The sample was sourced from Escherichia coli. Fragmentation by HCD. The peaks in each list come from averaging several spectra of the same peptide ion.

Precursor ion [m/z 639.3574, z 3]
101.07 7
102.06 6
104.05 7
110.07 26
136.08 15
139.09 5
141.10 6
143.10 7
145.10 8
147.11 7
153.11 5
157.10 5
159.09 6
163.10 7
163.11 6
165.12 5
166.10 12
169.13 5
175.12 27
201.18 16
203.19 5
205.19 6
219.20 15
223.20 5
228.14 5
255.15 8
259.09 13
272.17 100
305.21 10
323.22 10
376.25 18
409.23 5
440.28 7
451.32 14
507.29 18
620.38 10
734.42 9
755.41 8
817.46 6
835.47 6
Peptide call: (itraq8)-AMLNTLNVGPTLDPR
Confidence: 99%
PTMs: an iTRAQ 8-plex tag on the N-terminus
Molecular formula: C76[13C]7H142N23[15N]O25S
Share of listed intensity explained: 51%
Bonds covered: 8 of 14
Protein: ECA polysaccharide chain length modulation protein (wzzE, P0AG00)
Order not fixed by the main ion series: L6-V8, G9-D13
Peak annotations: 104.05 Imm-M; 157.10 int(VG); 175.12 y1; 228.14 int(LN); 255.15 y2-NH3; 272.17 y2; 305.21 intact tag; 376.25 b1; 507.29 b2; 620.38 b3; 734.42 b4; 755.41 y7; 817.46 b5-H2O; 835.47 b5